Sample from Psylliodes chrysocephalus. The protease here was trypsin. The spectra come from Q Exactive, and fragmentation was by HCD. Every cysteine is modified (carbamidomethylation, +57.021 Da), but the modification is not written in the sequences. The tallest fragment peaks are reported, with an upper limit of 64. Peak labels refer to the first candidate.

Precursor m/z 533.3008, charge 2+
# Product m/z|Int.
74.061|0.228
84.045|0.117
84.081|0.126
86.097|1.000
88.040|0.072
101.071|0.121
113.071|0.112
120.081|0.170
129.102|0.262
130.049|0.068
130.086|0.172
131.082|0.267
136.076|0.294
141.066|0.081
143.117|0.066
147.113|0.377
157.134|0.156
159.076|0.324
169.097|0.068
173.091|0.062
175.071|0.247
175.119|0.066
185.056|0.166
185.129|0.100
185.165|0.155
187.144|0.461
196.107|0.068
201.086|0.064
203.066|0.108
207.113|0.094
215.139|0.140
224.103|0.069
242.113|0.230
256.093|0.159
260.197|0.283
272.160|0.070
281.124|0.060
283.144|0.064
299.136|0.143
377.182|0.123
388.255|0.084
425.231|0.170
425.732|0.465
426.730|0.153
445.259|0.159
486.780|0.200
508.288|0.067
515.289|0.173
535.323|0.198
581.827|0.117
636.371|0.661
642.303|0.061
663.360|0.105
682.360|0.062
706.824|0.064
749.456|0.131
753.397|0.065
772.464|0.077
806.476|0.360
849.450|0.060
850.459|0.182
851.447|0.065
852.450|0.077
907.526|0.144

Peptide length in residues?
Length: 10 residues.

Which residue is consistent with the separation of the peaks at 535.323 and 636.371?
The interval measures 101.048 and matches threonine (T), residue mass 101.048.

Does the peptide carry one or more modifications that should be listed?
None to report.

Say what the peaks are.
y1 (147.11), y2 (260.20), y3 (388.26), y4 (535.32), y5 (636.37), y6 (749.46), y7 (806.48), y8 (907.53), b2 (159.08), y1-H2O (129.10), y1-NH3 (130.09), y8-H2O^2 (445.26), b2-H2O (141.07), b3-H2O (242.11), b4-H2O (299.14), a2 (131.08), int IT-CO (187.14), int IT (215.14), int TGI (272.16), int TFQ (377.18), T immonium (74.06), Q-NH3 immonium (84.05), K-NH3 immonium (84.08), L/I immonium (86.10), Q immonium (101.07), F immonium (120.08)

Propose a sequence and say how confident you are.
GTTGITFQLK
Confidence: 99%

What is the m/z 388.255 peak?
Identity of m/z 388.255: y3 - the last 3 residues (QLK), charge 1+.